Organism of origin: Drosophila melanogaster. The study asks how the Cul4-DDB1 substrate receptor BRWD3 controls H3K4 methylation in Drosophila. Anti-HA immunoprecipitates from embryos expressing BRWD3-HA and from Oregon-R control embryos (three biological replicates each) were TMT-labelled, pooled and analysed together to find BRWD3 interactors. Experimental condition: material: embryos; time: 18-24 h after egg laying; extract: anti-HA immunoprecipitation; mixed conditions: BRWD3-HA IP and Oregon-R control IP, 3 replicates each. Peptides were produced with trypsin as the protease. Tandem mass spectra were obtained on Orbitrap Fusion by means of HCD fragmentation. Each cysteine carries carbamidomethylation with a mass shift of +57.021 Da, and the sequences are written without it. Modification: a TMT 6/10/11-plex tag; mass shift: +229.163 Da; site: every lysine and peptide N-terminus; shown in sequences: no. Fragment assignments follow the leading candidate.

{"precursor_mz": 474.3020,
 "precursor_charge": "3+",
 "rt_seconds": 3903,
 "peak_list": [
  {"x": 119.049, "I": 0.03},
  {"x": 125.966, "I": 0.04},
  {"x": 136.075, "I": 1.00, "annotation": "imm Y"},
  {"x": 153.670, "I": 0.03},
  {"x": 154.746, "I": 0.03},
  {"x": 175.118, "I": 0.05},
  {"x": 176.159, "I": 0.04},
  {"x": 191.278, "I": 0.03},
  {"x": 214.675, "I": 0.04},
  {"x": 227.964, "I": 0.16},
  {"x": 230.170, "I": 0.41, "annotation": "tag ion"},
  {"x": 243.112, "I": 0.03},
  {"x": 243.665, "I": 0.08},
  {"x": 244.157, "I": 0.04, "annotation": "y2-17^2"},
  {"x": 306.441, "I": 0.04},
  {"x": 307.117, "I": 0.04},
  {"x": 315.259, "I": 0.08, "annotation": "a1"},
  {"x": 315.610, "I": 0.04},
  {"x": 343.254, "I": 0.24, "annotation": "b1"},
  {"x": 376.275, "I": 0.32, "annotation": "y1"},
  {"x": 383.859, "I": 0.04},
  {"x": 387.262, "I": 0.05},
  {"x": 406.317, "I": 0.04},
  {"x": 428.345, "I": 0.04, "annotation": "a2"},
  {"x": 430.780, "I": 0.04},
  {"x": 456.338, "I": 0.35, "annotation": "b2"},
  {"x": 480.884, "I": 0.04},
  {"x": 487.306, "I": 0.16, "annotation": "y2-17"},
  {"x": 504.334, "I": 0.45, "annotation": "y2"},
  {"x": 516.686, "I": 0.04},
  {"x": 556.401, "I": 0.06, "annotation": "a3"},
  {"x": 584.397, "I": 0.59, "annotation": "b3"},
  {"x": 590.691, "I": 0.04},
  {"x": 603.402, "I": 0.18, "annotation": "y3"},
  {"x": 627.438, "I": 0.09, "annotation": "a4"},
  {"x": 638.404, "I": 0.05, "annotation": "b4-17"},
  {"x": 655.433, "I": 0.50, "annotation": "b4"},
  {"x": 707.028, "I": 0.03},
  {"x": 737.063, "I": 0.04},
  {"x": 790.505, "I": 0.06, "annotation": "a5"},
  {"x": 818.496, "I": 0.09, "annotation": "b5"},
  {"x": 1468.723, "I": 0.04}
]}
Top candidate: LIQAYVQK - very high, 99%
Modified residues: only the fixed ones | Elemental formula: C61[13C]8H115N13[15N]2O16 | Precursor mass error: -1.0 ppm | Residues whose order the peaks leave open: none